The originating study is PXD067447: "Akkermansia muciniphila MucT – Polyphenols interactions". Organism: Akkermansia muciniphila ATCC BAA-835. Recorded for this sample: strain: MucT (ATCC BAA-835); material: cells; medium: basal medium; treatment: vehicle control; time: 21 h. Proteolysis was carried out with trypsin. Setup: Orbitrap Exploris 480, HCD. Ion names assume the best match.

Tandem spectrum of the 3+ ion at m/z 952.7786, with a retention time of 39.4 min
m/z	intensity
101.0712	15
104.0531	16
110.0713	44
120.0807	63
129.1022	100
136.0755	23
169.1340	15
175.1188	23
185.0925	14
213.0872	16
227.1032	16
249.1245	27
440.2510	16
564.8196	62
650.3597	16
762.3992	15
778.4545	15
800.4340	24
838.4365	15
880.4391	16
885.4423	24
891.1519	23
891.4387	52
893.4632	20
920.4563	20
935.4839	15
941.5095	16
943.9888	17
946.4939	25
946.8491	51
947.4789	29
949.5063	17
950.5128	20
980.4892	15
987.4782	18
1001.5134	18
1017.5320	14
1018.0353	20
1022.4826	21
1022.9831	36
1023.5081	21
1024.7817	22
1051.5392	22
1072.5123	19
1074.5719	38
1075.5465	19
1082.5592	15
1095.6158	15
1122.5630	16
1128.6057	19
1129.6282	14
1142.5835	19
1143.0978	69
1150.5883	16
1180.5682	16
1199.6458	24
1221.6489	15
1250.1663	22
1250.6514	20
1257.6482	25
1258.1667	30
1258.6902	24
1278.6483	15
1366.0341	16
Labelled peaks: [(175.1188, "y1"), (650.3597, "y6"), (778.4545, "y7"), (1095.6158, "y10"), (885.4423, "y17++"), (987.4782, "y19++"), (1022.9831, "y20++"), (1072.5123, "y21++"), (1180.5682, "y23++"), (185.0925, "b2"), (101.0712, "imm Q"), (120.0807, "imm F")]
Putative peptide: PSPSQDTVACTCPSCGNLFAVKASFLGR [0.90]
Mods: none
Bond coverage: 10 of 27